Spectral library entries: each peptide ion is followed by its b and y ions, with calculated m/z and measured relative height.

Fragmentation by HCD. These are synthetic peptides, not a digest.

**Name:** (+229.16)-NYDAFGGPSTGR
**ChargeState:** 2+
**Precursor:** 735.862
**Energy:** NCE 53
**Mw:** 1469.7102
# m/z	Rel. Int.	Ion
175.119	47	y1
232.140	18	y2
316.162	14	y7^2
333.188	6	y3
344.213	65	b1
420.220	2	y4
507.276	17	b2
517.273	5	y5
574.294	2	y6
622.303	100	b3
631.316	3	y7
693.341	26	b4
778.384	2	y8
840.409	4	b5
849.421	3	y9
897.430	4	b6
954.452	2	b7
//

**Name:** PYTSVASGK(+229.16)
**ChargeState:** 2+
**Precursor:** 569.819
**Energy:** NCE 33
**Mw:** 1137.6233
# m/z	Rel. Int.	Ion
261.123	40	b2
362.171	22	b3
376.276	47	y1
433.297	32	y2
439.761	9	y7^2
449.203	8	b4
520.329	54	y3
591.366	100	y4
690.435	14	y5
777.467	34	y6
878.514	26	y7
//

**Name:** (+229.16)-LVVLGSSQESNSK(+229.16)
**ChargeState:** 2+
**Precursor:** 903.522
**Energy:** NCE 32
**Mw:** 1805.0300
# m/z	Rel. Int.	Ion
343.254	81	b1
376.276	22	y1
442.323	100	b2
463.308	19	y2
541.391	99	b3
577.351	14	y3
633.330	2	y10^2
654.475	59	b4
664.383	34	y4
682.865	1	y11^2
711.497	22	b5
793.425	18	y5
798.529	15	b6
885.561	9	b7
921.484	12	y6
1008.516	21	y7
1013.619	7	b8
1095.548	21	y8
1142.662	14	b9
1152.569	81	y9
1229.694	6	b10
1265.653	55	y10
1343.737	6	b11
1364.722	46	y11
1430.769	6	b12
1463.790	29	y12
//

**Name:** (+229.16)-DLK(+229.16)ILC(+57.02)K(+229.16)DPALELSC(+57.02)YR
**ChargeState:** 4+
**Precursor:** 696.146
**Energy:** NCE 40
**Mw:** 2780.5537
# m/z	Rel. Int.	Ion
175.119	27	y1
338.182	5	y2
345.197	31	b1
408.273	15	b3^2
458.281	7	b2
464.815	12	b4^2
498.213	3	y3
520.337	5	b7^3
521.357	8	b5^2
558.679	100	b8^3
585.245	6	y4
591.030	3	b9^3
601.373	4	b6^2
614.709	14	b10^3
652.404	6	b11^3
695.418	15	b12^3
698.329	13	y5
733.113	2	b13^3
813.129	3	y16^3
815.539	3	b3
827.372	6	y6
837.515	4	b8^2
869.821	4	b16^3
870.934	2	y12^2
921.560	2	b10^2
940.456	8	y7
1011.493	3	y8
1108.546	49	y9
1223.573	3	y10
//

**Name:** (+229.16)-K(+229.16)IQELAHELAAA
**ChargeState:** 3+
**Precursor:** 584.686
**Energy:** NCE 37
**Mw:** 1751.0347
# m/z	Rel. Int.	Ion
161.092	3	y2
414.789	2	b3^2
479.310	14	b4^2
535.852	23	b5^2
571.371	100	b6^2
639.900	19	b7^2
704.422	12	b8^2
760.964	1	b9^2
957.613	1	b4
1070.697	1	b5
1141.734	4	b6
//

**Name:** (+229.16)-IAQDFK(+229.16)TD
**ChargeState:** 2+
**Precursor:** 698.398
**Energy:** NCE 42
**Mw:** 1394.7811
# m/z	Rel. Int.	Ion
343.254	91	b1
414.291	50	b2
542.350	25	b3
581.355	18	b6^2
592.350	25	y3
631.879	4	b7^2
657.377	100	b4
739.419	64	y4
804.445	20	b5
854.446	19	y5
982.504	14	y6
1053.541	34	y7
//

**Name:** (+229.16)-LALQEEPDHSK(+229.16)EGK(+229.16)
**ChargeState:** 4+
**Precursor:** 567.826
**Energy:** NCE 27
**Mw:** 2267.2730
# m/z	Rel. Int.	Ion
343.254	2	b1
376.276	2	y1
381.901	22	y6^3
414.291	11	b2
420.243	3	y7^3
433.297	4	y2
452.594	88	y8^3
460.302	9	y4^2
495.608	35	y9^3
503.818	31	y5^2
527.375	25	b3
538.623	6	y10^3
562.340	5	y3
569.654	6	b11^3
572.348	26	y6^2
581.309	1	y11^3
612.668	4	b12^3
629.861	13	y7^2
631.833	7	b9^2
642.683	2	y13^3
655.434	18	b4
675.349	3	b10^2
678.388	100	y8^2
742.909	8	y9^2
784.477	32	b5
807.430	10	y10^2
913.519	20	b6
1125.599	4	b8
//

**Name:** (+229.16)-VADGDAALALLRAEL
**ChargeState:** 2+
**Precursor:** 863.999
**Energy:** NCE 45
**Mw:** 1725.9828
# m/z	Rel. Int.	Ion
132.102	3	y1
329.239	71	b1
332.182	2	y3
400.276	26	b2
488.283	17	y4
515.303	53	b3
572.324	5	b4
601.367	10	y5
687.351	78	b5
698.411	1	b12^2
714.451	6	y6
758.388	64	b6
785.488	7	y7
829.425	100	b7
898.572	4	y8
942.509	25	b8
969.609	5	y9
1013.547	17	b9
1040.646	32	y10
1126.631	3	b10
1212.695	19	y12
1239.715	2	b11
1327.722	2	y13
1398.759	4	y14
//

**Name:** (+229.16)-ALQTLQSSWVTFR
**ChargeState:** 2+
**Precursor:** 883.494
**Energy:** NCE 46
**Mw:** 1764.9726
# m/z	Rel. Int.	Ion
175.119	49	y1
301.207	100	b1
322.187	13	y2
398.211	3	y6^2
414.291	48	b2
423.235	10	y3
522.303	6	y4
542.350	52	b3
643.398	47	b4
708.383	6	y5
756.482	20	b5
795.415	4	y6
882.447	5	y7
884.540	12	b6
971.572	6	b7
1010.505	3	y8
1058.604	3	b8
1123.589	3	y9
1224.637	3	y10
1352.696	2	y11
1465.780	1	y12
//

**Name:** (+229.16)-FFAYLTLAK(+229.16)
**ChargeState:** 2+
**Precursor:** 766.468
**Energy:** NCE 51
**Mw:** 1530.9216
# m/z	Rel. Int.	Ion
376.276	24	y1
377.239	100	b1
447.313	15	y2
524.307	85	b2
560.397	6	y3
595.344	61	b3
661.445	4	y4
758.407	23	b4
774.529	2	y5
871.492	3	b5
972.539	1	b6
//